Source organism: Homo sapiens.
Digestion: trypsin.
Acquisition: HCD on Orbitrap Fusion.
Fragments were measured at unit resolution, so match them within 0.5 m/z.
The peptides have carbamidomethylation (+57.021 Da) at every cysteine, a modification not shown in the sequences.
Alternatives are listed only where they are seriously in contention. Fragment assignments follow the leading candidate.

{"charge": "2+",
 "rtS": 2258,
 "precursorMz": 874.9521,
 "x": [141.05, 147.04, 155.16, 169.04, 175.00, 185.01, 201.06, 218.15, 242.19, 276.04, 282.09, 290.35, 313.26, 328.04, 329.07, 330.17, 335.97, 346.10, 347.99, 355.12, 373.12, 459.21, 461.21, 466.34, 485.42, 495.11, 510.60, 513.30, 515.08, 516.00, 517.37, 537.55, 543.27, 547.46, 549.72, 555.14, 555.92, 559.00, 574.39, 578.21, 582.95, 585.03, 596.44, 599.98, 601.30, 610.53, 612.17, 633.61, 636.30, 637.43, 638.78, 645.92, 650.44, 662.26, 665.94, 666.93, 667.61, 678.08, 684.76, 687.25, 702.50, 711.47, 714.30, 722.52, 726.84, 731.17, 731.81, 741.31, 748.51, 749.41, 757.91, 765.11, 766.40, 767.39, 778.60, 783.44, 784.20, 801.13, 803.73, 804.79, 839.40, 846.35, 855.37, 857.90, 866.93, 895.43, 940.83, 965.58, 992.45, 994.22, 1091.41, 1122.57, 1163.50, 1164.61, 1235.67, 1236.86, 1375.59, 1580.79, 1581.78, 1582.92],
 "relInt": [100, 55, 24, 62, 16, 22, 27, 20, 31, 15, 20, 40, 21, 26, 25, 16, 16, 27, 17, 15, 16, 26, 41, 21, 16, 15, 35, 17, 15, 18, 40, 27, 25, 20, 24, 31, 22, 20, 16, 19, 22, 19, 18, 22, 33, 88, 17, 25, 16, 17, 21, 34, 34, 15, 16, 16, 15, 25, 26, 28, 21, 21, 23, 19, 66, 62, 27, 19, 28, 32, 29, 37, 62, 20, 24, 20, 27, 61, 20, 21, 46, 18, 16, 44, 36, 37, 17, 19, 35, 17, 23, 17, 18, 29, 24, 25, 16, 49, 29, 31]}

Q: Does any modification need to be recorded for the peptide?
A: Negative.

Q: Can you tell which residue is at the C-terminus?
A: That is glutamine (Q).

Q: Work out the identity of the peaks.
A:
141.05	a2
147.04	y1
169.04	b2
201.06	y2-NH3
218.15	y2
328.04	y3-H2O
346.10	y3
459.21	y4
645.92	b14++
766.40	b9-H2O or b16++
784.20	b9
839.40	y17++
855.37	b10
866.93	precursor-NH3++
965.58	y9
992.45	b11
1091.41	b12
1580.79	y16
1581.78	y16 M+1

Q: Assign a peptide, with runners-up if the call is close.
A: APPSSSVTGAHVAQIQAQ (very strong)

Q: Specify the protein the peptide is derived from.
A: Chromodomain-helicase-DNA-binding protein 8 (CHD8, Q9HCK8), residues 164 to 181.

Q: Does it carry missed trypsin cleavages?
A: None present.

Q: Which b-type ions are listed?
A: b2, b9, b10, b11, b12 and b14.